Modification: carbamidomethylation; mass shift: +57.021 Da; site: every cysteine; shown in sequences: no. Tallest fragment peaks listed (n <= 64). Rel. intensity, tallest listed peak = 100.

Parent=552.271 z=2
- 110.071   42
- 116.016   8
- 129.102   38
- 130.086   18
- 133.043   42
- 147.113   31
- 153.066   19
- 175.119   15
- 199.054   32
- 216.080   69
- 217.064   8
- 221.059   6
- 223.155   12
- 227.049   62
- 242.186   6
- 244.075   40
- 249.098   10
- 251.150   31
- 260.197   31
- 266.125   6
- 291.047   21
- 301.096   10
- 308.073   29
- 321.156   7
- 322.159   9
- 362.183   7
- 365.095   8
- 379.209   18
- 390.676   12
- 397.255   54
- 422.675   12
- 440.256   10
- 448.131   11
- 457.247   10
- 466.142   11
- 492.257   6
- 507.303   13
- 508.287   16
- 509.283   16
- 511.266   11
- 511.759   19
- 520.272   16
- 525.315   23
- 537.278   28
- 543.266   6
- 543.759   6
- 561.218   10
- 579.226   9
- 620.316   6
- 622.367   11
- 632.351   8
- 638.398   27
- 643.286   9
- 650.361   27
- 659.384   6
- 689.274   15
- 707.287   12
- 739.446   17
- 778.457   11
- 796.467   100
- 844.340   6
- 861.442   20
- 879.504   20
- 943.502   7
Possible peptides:
- CM(ox)GTIQHLK (confidence 99%)
Modifications: oxidation on M2
Formula: C45H78N14O14S2
Matched intensity: 63%
Protein match: Retinal-specific phospholipid-transporting ATPase ABCA4 (ABCA4, P78363)
Position in protein: 2150-2158
Species: Homo sapiens
Neutral mass: 1102.527 Da
Order not shown by the fragments: none
Fragment ions: {"Imm-H": 110.071, "y1-H2O": 129.102, "y1-NH3": 130.086, "a1": 133.043, "y1": 147.113, "HL-CO internal": 223.155, "y2-H2O": 242.186, "b2-CH4SO": 244.075, "HL internal": 251.150, "y2": 260.197, "QH internal": 266.125, "b3-CH4SO": 301.096, "b2": 308.073, "b3": 365.095, "IQH internal": 379.209, "y3": 397.255, "b7 2+": 422.675, "b4-H2O": 448.131, "b4": 466.142, "y4-H2O": 507.303, "y4-NH3": 508.287, "parent-CH4SO 2+": 520.272, "y4": 525.315, "parent-H2O 2+": 543.266, "parent-NH3 2+": 543.759, "b5-H2O": 561.218, "b5": 579.226, "y5": 638.398, "b6-CH4SO": 643.286, "b6-H2O": 689.274, "b6": 707.287, "y6": 739.446, "y7-H2O": 778.457, "y7": 796.467, "b7": 844.340, "y8-CH4SO": 879.504, "y8": 943.502}

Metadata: Species sampled: Homo sapiens. Sample conditions: clinical group: histologically normal; time: adult; material: retina; extract: basic reversed-phase peptide fractionation; method: basic reversed-phase fractionation, LTQ Orbitrap Elite; fraction: 06. Digestion enzyme: trypsin. The peptide ions were fragmented by HCD.